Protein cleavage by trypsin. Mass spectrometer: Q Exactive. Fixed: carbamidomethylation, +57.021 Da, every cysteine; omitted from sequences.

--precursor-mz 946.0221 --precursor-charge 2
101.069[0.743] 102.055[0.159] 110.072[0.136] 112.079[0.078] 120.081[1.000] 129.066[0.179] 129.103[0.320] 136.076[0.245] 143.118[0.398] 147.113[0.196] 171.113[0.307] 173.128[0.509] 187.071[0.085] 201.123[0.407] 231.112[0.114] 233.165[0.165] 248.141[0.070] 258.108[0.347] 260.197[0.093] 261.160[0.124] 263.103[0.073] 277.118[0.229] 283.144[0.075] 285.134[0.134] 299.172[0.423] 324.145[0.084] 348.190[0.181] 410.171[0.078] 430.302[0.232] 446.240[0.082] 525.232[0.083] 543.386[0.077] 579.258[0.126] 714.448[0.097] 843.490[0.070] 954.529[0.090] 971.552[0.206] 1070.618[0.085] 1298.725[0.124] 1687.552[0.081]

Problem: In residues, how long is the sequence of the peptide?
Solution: 17 amino acid residues.

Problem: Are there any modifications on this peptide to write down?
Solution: No modifications to list.

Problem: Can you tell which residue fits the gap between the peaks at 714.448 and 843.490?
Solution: Gap of 129.042 observed, consistent with residue mass 129.043 for glutamate (E).

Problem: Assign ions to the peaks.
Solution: {"147.113": "y1", "260.197": "y2", "430.302": "y4", "543.386": "y5", "714.448": "y7", "843.490": "y8", "971.552": "y9", "1070.618": "y10", "1298.725": "y12", "171.113": "b2", "299.172": "b3", "446.240": "b4", "129.103": "y1-H2O", "954.529": "y9-NH3", "143.118": "a2", "187.071": "int(EG)", "258.108": "int(QE)", "263.103": "int(FD)", "410.171": "int(FFD)", "102.055": "E immonium", "120.081": "F immonium"}

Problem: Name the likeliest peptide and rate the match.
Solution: GLQFFDLVQEGNIGLIK
Estimated probability: 99%
Close rivals: n/a

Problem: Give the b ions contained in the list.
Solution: b2, b3 and b4.

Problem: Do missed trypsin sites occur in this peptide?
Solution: Zero missed sites.